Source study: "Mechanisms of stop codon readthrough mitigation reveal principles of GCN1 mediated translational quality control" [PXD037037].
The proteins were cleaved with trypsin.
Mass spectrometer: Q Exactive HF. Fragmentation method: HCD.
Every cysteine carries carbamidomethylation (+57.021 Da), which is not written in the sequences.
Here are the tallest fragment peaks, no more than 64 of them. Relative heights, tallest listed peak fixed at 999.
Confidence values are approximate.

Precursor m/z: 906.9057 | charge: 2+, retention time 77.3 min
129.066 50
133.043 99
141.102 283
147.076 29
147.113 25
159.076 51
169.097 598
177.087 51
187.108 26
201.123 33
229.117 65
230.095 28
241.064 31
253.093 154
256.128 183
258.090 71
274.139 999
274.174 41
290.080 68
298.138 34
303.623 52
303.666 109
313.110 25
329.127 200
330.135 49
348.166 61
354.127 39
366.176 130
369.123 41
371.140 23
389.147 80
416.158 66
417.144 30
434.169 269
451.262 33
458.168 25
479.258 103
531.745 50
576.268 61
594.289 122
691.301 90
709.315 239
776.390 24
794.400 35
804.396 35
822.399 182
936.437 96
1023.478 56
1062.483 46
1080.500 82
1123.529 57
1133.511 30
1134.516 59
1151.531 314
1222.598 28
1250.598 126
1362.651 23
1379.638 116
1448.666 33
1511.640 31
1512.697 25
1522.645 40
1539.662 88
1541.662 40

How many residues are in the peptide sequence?
17 residues in total.

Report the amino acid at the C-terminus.
Serine (S).

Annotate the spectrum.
[(177.087, "y2"), (274.139, "y3"), (434.169, "y4"), (253.093, "b2"), (366.176, "b3"), (479.258, "b4"), (594.289, "b5"), (709.315, "b6"), (822.399, "b7"), (936.437, "b8"), (1023.478, "b9"), (1080.500, "b10"), (1151.531, "b11"), (576.268, "b11++"), (1250.598, "b12"), (1379.638, "b13"), (1539.662, "b14"), (159.076, "y2-H2O"), (256.128, "y3-H2O"), (416.158, "y4-H2O"), (348.166, "b3-H2O"), (691.301, "b6-H2O"), (804.396, "b7-H2O"), (1062.483, "b10-H2O"), (531.745, "b10-H2O++"), (1133.511, "b11-H2O"), (1134.516, "b11-NH3"), (1522.645, "b14-NH3"), (451.262, "a4"), (794.400, "a7"), (1123.529, "a11"), (1222.598, "a12"), (129.066, "int(GA)"), (141.102, "int(PA-CO)"), (169.097, "int(PA)"), (201.123, "int(DI-CO)"), (229.117, "int(DI)"), (230.095, "int(CP-CO)"), (258.090, "int(CP)"), (290.080, "int(EC)"), (329.127, "int(CPA)"), (371.140, "int(VEC-H2O)"), (389.147, "int(VEC)"), (458.168, "int(ECPA)"), (133.043, "C(cam) immonium")]

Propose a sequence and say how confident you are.
HDIIDDINSGAVECPAS
How sure: high, 99%

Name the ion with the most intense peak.
mz=274.139; ion=y3; description=the last 3 residues (PAS), charge 1+

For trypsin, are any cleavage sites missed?
No missed sites.

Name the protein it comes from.
Large ribosomal subunit protein uL11 (RPL12, P30050, Homo sapiens), residues 149 to 165.

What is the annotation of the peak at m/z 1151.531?
The m/z 1151.531 peak is b11, meaning the first 11 residues (HDIIDDINSGA), charge 1+.